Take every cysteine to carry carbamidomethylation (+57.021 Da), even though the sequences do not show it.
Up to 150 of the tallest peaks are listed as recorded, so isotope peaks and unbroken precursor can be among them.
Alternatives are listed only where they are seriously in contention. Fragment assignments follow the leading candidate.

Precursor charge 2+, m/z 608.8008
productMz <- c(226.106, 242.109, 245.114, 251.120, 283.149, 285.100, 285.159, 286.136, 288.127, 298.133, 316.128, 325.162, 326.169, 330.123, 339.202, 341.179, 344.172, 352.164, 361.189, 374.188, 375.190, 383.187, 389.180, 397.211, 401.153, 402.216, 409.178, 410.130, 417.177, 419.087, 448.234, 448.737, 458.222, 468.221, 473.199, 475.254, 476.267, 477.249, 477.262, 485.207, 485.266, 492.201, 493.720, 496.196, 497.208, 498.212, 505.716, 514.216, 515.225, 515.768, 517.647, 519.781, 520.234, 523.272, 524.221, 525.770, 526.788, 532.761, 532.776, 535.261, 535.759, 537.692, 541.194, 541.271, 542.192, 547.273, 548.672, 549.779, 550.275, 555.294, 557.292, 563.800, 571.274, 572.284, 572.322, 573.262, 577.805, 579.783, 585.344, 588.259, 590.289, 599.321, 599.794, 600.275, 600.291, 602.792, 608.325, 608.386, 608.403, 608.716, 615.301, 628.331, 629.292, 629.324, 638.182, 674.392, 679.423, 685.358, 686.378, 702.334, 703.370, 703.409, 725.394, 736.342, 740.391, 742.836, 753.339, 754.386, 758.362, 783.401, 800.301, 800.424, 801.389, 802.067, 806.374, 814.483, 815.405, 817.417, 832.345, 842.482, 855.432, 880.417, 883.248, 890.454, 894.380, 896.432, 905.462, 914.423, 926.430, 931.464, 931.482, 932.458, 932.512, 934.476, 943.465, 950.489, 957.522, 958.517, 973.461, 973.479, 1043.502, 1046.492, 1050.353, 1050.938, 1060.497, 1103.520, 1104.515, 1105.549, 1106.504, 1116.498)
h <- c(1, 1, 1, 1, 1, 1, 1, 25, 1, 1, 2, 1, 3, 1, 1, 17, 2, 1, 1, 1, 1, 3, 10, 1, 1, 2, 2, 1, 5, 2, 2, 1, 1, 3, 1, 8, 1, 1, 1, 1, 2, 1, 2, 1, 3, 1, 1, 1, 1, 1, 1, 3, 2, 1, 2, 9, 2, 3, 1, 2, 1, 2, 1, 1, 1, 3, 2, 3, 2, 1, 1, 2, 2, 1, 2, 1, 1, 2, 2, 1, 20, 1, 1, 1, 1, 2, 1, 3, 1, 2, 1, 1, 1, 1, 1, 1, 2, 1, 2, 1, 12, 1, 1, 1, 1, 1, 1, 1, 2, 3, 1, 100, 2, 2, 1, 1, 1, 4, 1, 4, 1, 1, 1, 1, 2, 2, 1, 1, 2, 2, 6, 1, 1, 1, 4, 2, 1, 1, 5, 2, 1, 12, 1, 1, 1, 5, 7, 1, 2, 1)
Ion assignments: {"475.25": "y4+", "590.29": "y5+", "703.37": "y6+", "800.42": "y7+", "931.46": "y8+", "1046.49": "y9+", "1103.52": "y10+", "286.14": "b3+", "417.18": "b4+", "573.26": "y5-NH3+", "685.36": "y6-H2O+", "783.40": "y7-NH3+", "599.79": "prec-H2O++", "326.17": "internal PLD", "600.29": "prec-H2O++ iso1"}
Likeliest peptide: IGDMPLDAQTR [very high, 99%]
PTMs: none
Elemental formula: C50H85N15O18S
Backbone bonds with an ion: 7 of 10
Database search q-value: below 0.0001
From protein: DNA-binding transcriptional regulator NtrC (ntrC, A0A0H3C8A1)
Residues: 237-247
Organism: Caulobacter vibrioides
Order not shown by the fragments: A8-R11

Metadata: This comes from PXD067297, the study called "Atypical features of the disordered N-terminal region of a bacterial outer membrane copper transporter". Taxonomy: Caulobacter vibrioides NA1000. The sample: strain: NA1000; medium: PYE. Proteolytic enzyme: trypsin. MS/MS acquired on timsTOF Pro.